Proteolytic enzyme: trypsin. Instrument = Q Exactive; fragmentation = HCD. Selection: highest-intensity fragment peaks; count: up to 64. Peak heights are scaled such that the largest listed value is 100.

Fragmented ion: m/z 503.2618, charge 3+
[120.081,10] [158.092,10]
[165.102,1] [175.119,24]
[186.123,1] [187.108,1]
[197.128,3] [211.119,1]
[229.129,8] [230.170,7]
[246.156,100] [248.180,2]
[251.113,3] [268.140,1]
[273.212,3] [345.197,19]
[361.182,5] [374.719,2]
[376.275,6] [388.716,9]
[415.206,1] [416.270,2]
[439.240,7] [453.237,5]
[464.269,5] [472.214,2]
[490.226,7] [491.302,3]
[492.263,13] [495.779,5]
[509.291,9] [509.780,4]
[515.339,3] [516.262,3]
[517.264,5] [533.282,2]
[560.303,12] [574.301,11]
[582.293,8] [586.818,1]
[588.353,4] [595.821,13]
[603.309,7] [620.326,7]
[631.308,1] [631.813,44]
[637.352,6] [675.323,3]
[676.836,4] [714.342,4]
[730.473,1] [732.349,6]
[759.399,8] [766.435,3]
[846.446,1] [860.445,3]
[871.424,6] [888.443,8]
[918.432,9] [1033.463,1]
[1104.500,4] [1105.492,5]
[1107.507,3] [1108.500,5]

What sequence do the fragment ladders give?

For the precursor at m/z 503.2618 in charge state 3+, the neutral mass is 1506.764 Da.

The y ions, taken from the C-terminus, build up from water plus a proton (19.018):
y1 175.119: +156.101 = R
y2 246.156: +71.037 = A
y3 361.182: +115.026 = D
y4 490.226: +129.044 = E
y5 603.309: +113.083 = L/I
y6 732.349: +129.040 = E
Mass difference, last y ion to MH+: 775.42 = an unread stretch

b ions read from the N-terminal end; the starting point is a proton (1.007):
b1 345.197: +344.190 = D with the terminal +229.16
b2 492.263: +147.066 = F
b3 620.326: +128.063 = Q

b 620.326 plus y 732.349 differs from the neutral mass plus two protons by 156.10 = R

The matched sequence, (tmt)-DFQRELEDAR, has a theoretical mass of 1506.763 Da. The ladders do not distinguish L from I.

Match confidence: confident
Assignments:
175.119	y1
246.156	y2
361.182	y3
490.226	y4
603.309	y5
732.349	y6
582.293	y9++
345.197	b1
492.263	b2
620.326	b3
388.716	b4++
453.237	b5++
509.780	b6++
574.301	b7++
631.813	b8++
158.092	y1-NH3
229.129	y2-NH3
472.214	y4-H2O
714.342	y6-H2O
871.424	y7-NH3
759.399	b4-NH3
464.269	a2
120.081	immonium F
230.170	whole tag